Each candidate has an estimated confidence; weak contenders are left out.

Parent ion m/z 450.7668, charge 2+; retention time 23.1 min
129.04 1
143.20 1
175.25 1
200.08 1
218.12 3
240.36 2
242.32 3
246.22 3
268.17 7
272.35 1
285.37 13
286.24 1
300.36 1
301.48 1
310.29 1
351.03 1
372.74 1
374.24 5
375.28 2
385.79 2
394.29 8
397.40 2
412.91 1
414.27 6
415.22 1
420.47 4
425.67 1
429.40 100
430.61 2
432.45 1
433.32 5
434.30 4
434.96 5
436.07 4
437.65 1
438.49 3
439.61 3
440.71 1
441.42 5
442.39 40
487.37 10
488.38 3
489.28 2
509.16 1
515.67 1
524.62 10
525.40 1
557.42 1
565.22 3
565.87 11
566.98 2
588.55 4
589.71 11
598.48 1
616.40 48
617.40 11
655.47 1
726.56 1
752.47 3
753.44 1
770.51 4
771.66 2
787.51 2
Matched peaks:
m/z 246.22: y2 +AR
m/z 374.24: y3 +Q
m/z 487.37: y4 +L
m/z 616.40: y5 +E
m/z 787.51: y6 +K[+43.0058]
m/z 394.29: y6²⁺
m/z 285.37: b2 +IK[+43.0058]
m/z 414.27: b3 +E
m/z 770.51: y6-NH3
m/z 268.17: b2-NH3
m/z 397.40: b3-NH3
m/z 415.22: b3 iso1
m/z 488.38: y4 iso1
m/z 617.40: y5 iso1
m/z 771.66: y6-NH3 iso1
Proposed peptide: IK[+43.0058]ELQAR
Conf.: 0.80

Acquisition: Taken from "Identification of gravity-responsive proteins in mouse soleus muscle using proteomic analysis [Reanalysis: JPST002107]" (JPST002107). Sampled organism(s): Mus musculus. Proteins were subjected to digestion with trypsin. Instrument used: LTQ Orbitrap Elite. Fragmentation used: CID. MS2 resolution: low (0.5 m/z tolerance).